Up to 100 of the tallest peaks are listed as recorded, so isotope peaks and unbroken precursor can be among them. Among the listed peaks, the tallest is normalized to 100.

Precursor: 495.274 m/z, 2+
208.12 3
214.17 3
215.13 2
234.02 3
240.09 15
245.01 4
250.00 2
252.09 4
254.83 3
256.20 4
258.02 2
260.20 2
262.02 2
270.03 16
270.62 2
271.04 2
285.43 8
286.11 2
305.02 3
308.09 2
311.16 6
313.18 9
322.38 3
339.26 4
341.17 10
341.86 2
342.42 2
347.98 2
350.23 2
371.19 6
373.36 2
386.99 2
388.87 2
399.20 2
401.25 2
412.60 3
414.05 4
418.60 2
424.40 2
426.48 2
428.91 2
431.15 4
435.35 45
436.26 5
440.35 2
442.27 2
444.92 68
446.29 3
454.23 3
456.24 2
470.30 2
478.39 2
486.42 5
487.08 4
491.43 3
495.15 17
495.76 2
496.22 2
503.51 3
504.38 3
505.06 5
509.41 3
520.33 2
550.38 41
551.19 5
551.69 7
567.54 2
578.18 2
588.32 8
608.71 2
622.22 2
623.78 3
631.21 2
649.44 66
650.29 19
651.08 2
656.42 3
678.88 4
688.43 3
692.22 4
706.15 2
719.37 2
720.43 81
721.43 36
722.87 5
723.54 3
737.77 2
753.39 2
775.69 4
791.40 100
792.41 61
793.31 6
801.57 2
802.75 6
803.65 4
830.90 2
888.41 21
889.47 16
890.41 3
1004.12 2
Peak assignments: 322.38 -> y2, 435.35 -> y3, 550.38 -> y4, 649.44 -> y5, 720.43 -> y6, 791.40 -> y7, 888.41 -> y8, 444.92 -> y8++, 270.03 -> b3, 341.17 -> b4, 252.09 -> b3-H2O, 313.18 -> a4, 436.26 -> y3 isotope, 551.19 -> y4 isotope, 721.43 -> y6 isotope, 792.41 -> y7 isotope
ID: TPAAVDLFR (confidence 99%)
PTMs: none | Monoisotopic mass: 988.5342 Da | Backbone bonds with an ion: 7 of 8 | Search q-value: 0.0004 | Measured neutral mass: 988.533 Da | Peptide ends: one end was not made by the enzyme

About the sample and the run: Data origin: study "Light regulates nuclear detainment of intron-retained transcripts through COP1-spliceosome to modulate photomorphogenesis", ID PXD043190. The sample originates from Arabidopsis thaliana. Recorded for this sample: genotype: DCS6 overexpression (YFP tag); treatment: immunoprecipitation bait DCS6 (YFP tag). The peptides come from proteins digested with trypsin. Setup: Orbitrap Fusion, HCD. MS2 resolution: low (0.5 m/z tolerance).